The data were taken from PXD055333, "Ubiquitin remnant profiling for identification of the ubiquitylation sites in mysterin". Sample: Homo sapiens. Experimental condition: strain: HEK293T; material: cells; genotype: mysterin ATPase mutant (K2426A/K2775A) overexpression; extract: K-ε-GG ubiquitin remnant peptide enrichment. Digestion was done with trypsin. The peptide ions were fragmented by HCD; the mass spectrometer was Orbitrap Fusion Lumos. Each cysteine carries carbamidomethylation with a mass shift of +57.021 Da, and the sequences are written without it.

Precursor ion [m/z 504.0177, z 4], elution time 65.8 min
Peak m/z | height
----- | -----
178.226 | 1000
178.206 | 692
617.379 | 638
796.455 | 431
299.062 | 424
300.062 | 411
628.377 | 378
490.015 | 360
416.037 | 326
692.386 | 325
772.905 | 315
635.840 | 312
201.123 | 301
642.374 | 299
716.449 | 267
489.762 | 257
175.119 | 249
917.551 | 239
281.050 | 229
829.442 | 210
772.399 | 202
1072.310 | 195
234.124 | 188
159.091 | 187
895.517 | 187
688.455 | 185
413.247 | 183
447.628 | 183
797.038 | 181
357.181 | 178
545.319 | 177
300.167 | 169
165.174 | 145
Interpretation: GGK[GG]ICLTDHFKPLWAR
Chance of being right: 90%
Other possibilities: nothing close
Molecular formula: C91H141N27O23S
Monoisotopic mass: 2012.0414 Da
Error: +0.1 ppm
Intensity explained: 29%
Bonds covered: 8 of 15
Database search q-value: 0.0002
From protein: Ubiquitin-fold modifier-conjugating enzyme 1 (UFC1, Q9Y3C8)
Taxon: Homo sapiens
Fragment ions: 490.02 [y15^4 isotope], 692.39 [y11^2], 772.91 [y12^2 isotope], 635.84 [y10^2], 642.37 [y5], 489.76 [y15^4], 175.12 [y1], 917.55 [y7], 772.40 [y12^2], 159.09 [immonium W], 545.32 [y4]